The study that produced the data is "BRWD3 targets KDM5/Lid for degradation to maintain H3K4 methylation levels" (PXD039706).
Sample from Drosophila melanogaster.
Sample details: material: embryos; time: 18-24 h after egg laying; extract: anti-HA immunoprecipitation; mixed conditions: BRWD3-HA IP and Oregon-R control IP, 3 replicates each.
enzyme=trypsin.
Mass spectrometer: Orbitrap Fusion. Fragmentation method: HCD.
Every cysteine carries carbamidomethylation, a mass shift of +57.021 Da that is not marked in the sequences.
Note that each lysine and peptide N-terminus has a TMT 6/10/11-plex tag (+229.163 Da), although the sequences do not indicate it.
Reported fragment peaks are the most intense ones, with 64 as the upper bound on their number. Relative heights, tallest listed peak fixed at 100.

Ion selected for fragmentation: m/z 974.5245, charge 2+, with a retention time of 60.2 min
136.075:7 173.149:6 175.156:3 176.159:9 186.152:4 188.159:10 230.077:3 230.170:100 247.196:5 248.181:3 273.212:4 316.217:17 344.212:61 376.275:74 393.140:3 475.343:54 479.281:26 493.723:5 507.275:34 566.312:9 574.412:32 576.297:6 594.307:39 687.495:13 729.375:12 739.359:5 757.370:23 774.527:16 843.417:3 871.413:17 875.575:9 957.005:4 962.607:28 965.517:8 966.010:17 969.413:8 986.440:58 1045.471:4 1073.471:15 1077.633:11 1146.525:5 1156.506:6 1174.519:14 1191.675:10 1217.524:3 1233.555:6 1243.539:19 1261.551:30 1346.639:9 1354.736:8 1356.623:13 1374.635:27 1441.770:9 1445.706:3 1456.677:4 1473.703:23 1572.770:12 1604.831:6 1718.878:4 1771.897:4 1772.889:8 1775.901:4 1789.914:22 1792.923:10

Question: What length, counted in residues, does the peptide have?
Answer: The peptide is 13 residues long.

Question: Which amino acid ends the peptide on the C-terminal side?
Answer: Lysine, written K.

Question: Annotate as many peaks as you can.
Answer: 136.075: imm. Y; 230.077: int(ND); 230.170: cleaved tag; 316.217: a1; 344.212: b1; 376.275: y1; 393.140: int(YND); 475.343: y2; 479.281: a2; 507.275: b2; 566.312: a3; 574.412: y3; 576.297: b3-H2O; 594.307: b3; 687.495: y4; 729.375: a4; 739.359: b4-H2O; 757.370: b4; 774.527: y5; 843.417: a5; 871.413: b5; 875.575: y6; 962.607: y7; 965.517: prec-H2O++; 966.010: prec-NH3++; 969.413: b6-NH3; 986.440: b6; 1045.471: a7; 1073.471: b7; 1077.633: y8; 1146.525: a8; 1156.506: b8-H2O; 1174.519: b8; 1191.675: y9; 1233.555: a9; 1243.539: b9-H2O; 1261.551: b9; 1346.639: a10; 1354.736: y10; 1356.623: b10-H2O; 1374.635: b10; 1441.770: y11; 1445.706: a11; 1456.677: b11-NH3; 1473.703: b11; 1572.770: b12; 1604.831: y12

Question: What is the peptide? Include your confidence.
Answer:
#1 NYSYNDSTSLVVK: 0.99

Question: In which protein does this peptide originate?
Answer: Dilute class unconventional myosin, isoform C (didum, A1Z6Z8), residues 1148 to 1160 (shared; other genes: 1).